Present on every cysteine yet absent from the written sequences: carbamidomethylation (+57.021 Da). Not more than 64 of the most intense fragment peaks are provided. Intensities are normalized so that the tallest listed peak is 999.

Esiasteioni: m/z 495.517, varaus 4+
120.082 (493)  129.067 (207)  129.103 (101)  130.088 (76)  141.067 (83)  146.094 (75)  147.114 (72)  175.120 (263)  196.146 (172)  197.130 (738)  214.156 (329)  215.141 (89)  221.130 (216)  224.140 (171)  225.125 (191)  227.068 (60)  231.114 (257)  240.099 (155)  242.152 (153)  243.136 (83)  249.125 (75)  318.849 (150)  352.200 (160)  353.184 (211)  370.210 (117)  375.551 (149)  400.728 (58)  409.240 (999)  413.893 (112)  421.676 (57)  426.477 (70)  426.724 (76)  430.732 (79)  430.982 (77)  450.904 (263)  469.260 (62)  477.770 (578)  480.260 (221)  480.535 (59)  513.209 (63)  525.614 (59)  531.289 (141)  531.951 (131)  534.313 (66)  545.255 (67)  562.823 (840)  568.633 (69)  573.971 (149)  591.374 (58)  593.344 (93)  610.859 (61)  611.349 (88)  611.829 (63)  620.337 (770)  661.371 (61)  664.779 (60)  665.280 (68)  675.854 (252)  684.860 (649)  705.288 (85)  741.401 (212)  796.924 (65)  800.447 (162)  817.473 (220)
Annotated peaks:
m/z 175.12: y1
m/z 591.37: y4
m/z 817.47: y6
m/z 409.24: y6++
m/z 477.77: y7++
m/z 318.85: y7+++
m/z 534.31: y8++
m/z 562.82: y9++
m/z 375.55: y9+++
m/z 620.34: y10++
m/z 413.89: y10+++
m/z 684.86: y11++
m/z 741.40: y12++
m/z 242.15: b2
m/z 370.21: b3
m/z 611.35: b5
m/z 800.45: y6-NH3
m/z 400.73: y6-NH3++
m/z 469.26: y7-NH3++
m/z 611.83: y10-NH3++
m/z 675.85: y11-H2O++
m/z 796.92: y13-NH3++
m/z 224.14: b2-H2O
m/z 225.13: b2-NH3
m/z 352.20: b3-H2O
m/z 353.18: b3-NH3
m/z 480.26: b4-H2O
m/z 593.34: b5-H2O
m/z 214.16: a2
m/z 215.14: internal-LE-CO
m/z 243.14: internal-LE
m/z 120.08: F immonium
Peptide call: QLQQLEDGIHPEFLRR (confidence 0.99)
PTMs: none; Formula: C87H139N27O26; Theoretical neutral mass: 1978.0385 Da; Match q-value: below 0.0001; Protein match: Sin3 histone deacetylase corepressor complex component SDS3 isoform X1 (LOC113508796, A0A7E5X3A2); Position in protein: 93-108

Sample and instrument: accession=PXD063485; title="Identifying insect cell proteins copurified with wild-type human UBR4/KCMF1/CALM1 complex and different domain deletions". Sample origin: Trichoplusia ni. Conditions of this sample: strain: High Five cells; material: purified recombinant human UBR4/KCMF1/CALM1 complex with copurified insect proteins; extract: HisTrap affinity and size-exclusion purification. Protease: trypsin. Recorded with HCD fragmentation (instrument: Orbitrap Exploris 480).